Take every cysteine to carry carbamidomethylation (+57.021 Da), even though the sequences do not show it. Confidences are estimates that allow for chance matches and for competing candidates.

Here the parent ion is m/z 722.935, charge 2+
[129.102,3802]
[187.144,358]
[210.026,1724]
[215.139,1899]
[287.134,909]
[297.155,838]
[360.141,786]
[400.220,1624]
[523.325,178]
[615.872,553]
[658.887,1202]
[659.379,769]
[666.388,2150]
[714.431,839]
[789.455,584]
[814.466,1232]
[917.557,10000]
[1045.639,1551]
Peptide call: ITGQKPVVTFARK
Chance of being right: 90%
Other possibilities: none
Modifications: none; Molecular formula: C66H113N19O17; Cleavages seen: 4 of 12; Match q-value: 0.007; Protein match: Large ribosomal subunit protein uL5 (rplE, Q88QM3); Protein's organism: Pseudomonas putida; Neutral mass: 1443.855 Da
Explained peaks:
mz,ion
129.102,y1-H2O
187.144,a2
215.139,b2
287.134,internal-TGQ
400.220,b4
523.325,y9++
615.872,y11++
666.388,y12++
714.431,p-NH3++
917.557,y8
1045.639,y9

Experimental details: The sample was prepared from Pseudomonas putida KT2440. Sample details: strain: PaW85 (KT2440 isogenic); material: whole cells; genotype: wild type; medium: M9 glucose + casamino acids; time: mid-log phase. Cleaved with trypsin. Instrument of acquisition: LTQ Orbitrap XL.